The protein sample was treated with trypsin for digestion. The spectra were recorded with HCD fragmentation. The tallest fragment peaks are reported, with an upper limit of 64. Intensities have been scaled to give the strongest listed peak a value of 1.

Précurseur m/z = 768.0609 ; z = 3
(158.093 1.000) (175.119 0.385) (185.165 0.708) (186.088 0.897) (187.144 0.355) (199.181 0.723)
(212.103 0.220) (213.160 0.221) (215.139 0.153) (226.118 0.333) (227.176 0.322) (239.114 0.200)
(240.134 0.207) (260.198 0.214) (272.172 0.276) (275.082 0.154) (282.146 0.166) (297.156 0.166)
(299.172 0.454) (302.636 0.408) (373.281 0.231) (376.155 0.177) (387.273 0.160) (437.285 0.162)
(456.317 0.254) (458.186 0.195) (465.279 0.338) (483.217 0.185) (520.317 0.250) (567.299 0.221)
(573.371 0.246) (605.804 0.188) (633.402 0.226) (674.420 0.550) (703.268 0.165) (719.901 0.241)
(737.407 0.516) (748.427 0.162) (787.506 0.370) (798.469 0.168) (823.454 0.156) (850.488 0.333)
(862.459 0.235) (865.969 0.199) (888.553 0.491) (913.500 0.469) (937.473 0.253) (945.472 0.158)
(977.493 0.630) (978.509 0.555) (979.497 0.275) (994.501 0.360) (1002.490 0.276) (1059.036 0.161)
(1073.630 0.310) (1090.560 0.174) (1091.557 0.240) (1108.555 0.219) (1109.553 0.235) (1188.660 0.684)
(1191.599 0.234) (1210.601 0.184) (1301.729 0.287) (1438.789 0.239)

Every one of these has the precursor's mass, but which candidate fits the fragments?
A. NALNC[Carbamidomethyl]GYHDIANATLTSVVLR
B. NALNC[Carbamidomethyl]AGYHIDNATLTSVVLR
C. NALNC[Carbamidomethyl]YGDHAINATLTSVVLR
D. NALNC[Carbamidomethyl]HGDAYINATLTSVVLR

Which one? B, NALNC[Carbamidomethyl]AGYHIDNATLTSVVLR.

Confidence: 99%
Marked peaks: 175.12 [y1 +R], 387.27 [y3 +VL], 573.37 [y5 +SV], 674.42 [y6 +T], 787.51 [y7 +L], 888.55 [y8 +T], 1073.63 [y10 +NA], 1188.66 [y11 +D], 1301.73 [y12 +I], 1438.79 [y13 +H], 719.90 [y13++], 945.47 [y17++], 1002.49 [y18++ +N], 1059.04 [y19++ +L], 186.09 [b2 +NA], 299.17 [b3 +L], 282.15 [b3-NH3], 158.09 [a2]